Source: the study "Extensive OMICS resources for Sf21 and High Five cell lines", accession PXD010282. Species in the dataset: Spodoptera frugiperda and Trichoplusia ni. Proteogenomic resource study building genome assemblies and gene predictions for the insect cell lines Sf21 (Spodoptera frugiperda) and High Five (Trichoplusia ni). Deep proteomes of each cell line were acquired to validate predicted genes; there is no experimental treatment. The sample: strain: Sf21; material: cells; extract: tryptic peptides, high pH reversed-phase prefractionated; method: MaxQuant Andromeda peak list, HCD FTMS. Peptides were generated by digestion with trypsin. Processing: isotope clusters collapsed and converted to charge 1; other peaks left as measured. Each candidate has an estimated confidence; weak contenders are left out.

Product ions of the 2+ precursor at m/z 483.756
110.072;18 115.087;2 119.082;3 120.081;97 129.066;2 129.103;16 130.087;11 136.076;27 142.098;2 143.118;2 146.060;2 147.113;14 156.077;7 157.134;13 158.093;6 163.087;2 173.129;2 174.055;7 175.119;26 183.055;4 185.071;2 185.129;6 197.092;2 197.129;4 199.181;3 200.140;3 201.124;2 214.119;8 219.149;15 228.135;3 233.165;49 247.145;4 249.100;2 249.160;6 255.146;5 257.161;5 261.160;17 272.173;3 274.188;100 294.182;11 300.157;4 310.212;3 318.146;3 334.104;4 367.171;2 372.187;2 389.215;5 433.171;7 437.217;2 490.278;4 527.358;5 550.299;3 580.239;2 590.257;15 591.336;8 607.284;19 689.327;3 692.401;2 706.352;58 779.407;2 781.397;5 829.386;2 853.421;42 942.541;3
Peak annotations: {"y1 +R": 175.12, "y2 +V": 274.19, "y3 +D": 389.22, "y4 +W(+31.99)": 607.28, "y5 +V": 706.35, "y6 +F": 853.42, "b2 +IF": 261.16, "y1-NH3": 158.09, "y2-NH3": 257.16, "y3-NH3": 372.19, "y4-NH3": 590.26, "y5-NH3": 689.33, "a2": 233.17, "internal FV-CO": 219.15, "internal FV": 247.15, "internal VW(+31.99)": 318.15, "internal W(+31.99)D": 334.10, "internal VW(+31.99)D": 433.17, "internal FVW(+31.99)D": 580.24, "F immonium": 120.08}
Ranked matches:
* IFVW(+31.99)DVR: probable, 90%
Mods: dioxidation on W4 | Molecular formula: C46H67N11O12 | Matched intensity: 67% | Cleavages seen: 6 of 6 | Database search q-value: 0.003 | Precursor neutral mass: 965.497 Da | Residues the ladder does not order: none